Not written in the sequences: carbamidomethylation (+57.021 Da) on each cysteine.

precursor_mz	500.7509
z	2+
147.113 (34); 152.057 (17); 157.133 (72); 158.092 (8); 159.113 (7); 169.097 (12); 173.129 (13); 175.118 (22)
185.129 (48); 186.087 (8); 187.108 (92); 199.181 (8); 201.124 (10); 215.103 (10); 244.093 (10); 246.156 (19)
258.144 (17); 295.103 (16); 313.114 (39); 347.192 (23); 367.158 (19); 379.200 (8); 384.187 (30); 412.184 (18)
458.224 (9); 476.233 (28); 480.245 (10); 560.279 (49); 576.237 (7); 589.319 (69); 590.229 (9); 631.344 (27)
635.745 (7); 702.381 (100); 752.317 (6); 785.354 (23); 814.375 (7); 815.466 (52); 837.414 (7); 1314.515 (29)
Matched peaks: 589.319 (y5), 313.114 (b3), 147.113 (y1), 384.187 (a4), 476.233 (y4), 347.192 (y3), 412.184 (b4), 258.144 (y2-H2O), 295.103 (b3-H2O), 458.224 (y4-H2O)
Sequences that fit: {"[-17.0265]-QSNVIEAEK": "firm, 99%"}
Precursor error: -0.0 ppm
Backbone bonds with an ion: 5 of 8
Precursor neutral mass: 999.487 Da
Order not shown by the fragments: Q1-N3, A7-E8

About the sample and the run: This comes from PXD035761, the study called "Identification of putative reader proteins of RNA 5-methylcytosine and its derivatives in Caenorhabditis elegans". The sample comes from Caenorhabditis elegans. Sample conditions: material: whole worm lysate, RNA bait pulldown; time: gravid adult; medium: NGM plates with E. coli HB101. Protease: trypsin. Instrument of acquisition: Q Exactive. The peak lists were processed by MaxQuant, which moves fragments of known charge to their 1+ m/z.